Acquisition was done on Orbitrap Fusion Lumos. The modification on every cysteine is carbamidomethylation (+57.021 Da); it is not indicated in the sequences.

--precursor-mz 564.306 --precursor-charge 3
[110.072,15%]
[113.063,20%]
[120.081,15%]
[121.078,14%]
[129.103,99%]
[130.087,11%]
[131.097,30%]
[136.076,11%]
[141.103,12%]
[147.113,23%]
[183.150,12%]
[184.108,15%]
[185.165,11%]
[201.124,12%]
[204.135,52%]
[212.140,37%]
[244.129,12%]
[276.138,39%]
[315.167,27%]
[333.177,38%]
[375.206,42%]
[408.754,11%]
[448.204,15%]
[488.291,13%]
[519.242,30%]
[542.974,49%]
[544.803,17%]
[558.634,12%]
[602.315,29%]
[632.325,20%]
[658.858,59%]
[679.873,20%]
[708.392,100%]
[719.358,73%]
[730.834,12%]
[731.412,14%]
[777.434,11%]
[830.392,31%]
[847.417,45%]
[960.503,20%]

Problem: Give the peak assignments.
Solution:
y1	147.11
y2	204.14
y3	333.18
y4	448.20
y5	519.24
y6	632.33
y7	719.36
y8	847.42
y9	960.50
y10++	544.80
y11++	602.32
y12++	658.86
y13++	708.39
b2	276.14
b3	375.21
b4	488.29
b6	731.41
b12++	679.87
y1-H2O	129.10
y1-NH3	130.09
y3-H2O	315.17
y8-NH3	830.39
b2-CH4SO	212.14
precursor-CH4SO+++	542.97
precursor-NH3+++	558.63
int. SL	201.12
int. DK	244.13

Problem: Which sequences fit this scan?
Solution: M[Oxidation]KVIDKIQSLADEGK - 99%

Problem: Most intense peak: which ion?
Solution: At m/z 708.392: y13++, corresponding to the last 13 residues (VIDKIQSLADEGK), charge 2+.

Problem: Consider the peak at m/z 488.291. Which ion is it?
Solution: m/z 488.291 is identified as b4, representing the first 4 residues (MKVI), charge 1+.

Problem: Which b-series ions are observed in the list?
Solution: b2, b3, b4, b6 and b12.